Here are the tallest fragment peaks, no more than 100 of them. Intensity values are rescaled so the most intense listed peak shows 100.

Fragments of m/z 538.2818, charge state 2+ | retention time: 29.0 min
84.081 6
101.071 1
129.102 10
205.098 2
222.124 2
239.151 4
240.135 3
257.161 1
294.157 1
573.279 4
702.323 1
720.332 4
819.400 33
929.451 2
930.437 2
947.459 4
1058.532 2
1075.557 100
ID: KQPGRFDEV
Reliability: 0.90
Close rivals: KQVGEKAMNA (0.05)
The fragments do not clearly separate these candidates.
Calculated monoisotopic mass: 1074.5458 Da | Precursor error: +3.0 ppm | Backbone bonds with an ion: 2 of 8 | Source protein: Unconventional myosin-Ic (MYO1C, O00159) | Protein positions: 632-640
Annotated peaks under the best match:
* 84.081 = immonium K-17
* 101.071 = immonium Q
* 239.151 = b2-18
* 240.135 = b2-17
* 257.161 = b2
* 573.279 = internal-PGRFD
* 702.323 = internal-PGRFDE
* 819.400 = y7
* 929.451 = y8-18
* 930.437 = y8-17
* 947.459 = y8
* 1075.557 = precursor

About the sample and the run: The biological source of the sample is Homo sapiens. Experimental condition: run type: fraction series; strain: SK-N-MC expressing HLA-A*02:01; material: cells; health: Ewing sarcoma; treatment: untreated; extract: HLA class I peptides (bb7.2 immunoprecipitation); fraction: 3. These are peptides measured without any protease digest. Data acquired on Orbitrap Fusion.